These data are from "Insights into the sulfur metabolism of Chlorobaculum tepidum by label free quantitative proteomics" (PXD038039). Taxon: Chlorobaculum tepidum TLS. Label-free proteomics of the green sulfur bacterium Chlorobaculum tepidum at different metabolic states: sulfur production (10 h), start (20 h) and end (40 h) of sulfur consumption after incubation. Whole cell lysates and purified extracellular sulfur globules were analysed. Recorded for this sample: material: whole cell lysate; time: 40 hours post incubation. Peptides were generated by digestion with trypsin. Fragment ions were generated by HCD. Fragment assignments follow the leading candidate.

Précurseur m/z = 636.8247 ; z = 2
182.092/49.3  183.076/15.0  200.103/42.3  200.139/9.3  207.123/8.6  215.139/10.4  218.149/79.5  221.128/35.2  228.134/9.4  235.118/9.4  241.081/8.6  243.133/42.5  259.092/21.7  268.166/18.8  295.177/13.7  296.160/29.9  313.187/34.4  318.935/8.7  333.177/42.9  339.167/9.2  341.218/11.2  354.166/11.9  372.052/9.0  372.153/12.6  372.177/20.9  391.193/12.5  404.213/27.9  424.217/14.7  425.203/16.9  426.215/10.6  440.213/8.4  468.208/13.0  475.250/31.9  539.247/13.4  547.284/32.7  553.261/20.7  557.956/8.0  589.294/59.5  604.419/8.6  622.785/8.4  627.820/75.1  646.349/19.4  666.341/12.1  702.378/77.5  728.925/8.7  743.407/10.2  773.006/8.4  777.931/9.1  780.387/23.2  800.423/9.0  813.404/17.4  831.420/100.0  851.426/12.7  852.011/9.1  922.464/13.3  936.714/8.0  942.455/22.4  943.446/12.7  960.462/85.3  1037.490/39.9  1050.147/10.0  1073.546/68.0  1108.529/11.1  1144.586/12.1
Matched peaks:
mz,ion
831.420,y8
960.462,y9
218.149,y2
702.378,y7
627.820,parent-H2O++
1073.546,y10
589.294,y6
182.092,b2-H2O
333.177,y3
243.133,LE internal
200.103,b2
1037.490,b10-H2O
313.187,b3
475.250,y5
296.160,b3-NH3
404.213,y4
780.387,b7-H2O
942.455,y9-H2O
259.092,EE internal
372.177,LEE internal
553.261,b5-H2O
813.404,y8-H2O
425.203,b4-NH3
183.076,b2-NH3
424.217,b4-H2O
295.177,b3-H2O
922.464,b9-H2O
851.426,b8-H2O
372.153,NAAD internal
666.341,b6-H2O
1144.586,y11
354.166,LEE-H2O internal
1108.529,b11-H2O
215.139,LE-CO internal
228.134,LN internal
200.139,y2-H2O
241.081,EE-H2O internal
Top hit: QALEELNAADAK (confidence 99%)
PTMs: none
Molecular formula: C53H89N15O21
Mass error: -0.7 ppm
Species: Chlorobaculum tepidum
Measured neutral mass: 1271.635 Da
Residues whose order the peaks leave open: A11-K12
Likely interfering peptide: TFSAPHGGGGPGSGPVGVSER [z=3] - y3 391.193, y5 547.284, y6 646.349, y7 743.407, y8 800.423